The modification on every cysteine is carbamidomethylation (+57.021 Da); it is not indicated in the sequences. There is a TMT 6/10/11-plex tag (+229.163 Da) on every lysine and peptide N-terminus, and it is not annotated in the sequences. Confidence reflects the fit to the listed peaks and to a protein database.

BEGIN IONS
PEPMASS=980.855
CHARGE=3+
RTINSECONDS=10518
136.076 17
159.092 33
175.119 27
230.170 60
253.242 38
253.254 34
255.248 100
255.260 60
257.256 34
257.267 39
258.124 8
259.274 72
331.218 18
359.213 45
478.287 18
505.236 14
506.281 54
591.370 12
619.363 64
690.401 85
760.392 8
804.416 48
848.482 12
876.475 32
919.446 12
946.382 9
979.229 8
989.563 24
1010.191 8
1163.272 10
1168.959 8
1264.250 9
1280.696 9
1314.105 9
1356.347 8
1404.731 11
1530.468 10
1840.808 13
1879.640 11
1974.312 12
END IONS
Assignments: 175.119: y1 | 505.236: y4 | 804.416: y7 | 919.446: y8 | 359.213: b1 | 506.281: b2 | 619.363: b3 | 690.401: b4 | 876.475: b5 | 989.563: b6 | 331.218: a1 | 478.287: a2 | 591.370: a3 | 848.482: a5 | 258.124: internal-AW | 136.076: imm(Y) | 159.092: imm(W) | 230.170: intact tag
Shortlist:
1. EFLAWLYNDSPVKDTVVTNDR (confidence 0.99)
Mods: only the fixed ones; Backbone bonds with an ion: 10 of 20; Order not shown by the fragments: Y7-K13, T15-V17, T18-D20

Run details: The specimen is from Mytilus galloprovincialis. Sample conditions: material: oocytes; multiplexed conditions: seawater control, DMSO 1.5 M, ethylene glycol 1.5 M, each cryoprotectant with flash freezing or monitored slow freezing; fraction: 7. Peptides were produced with trypsin as the protease. The spectra were recorded on LTQ Orbitrap Elite.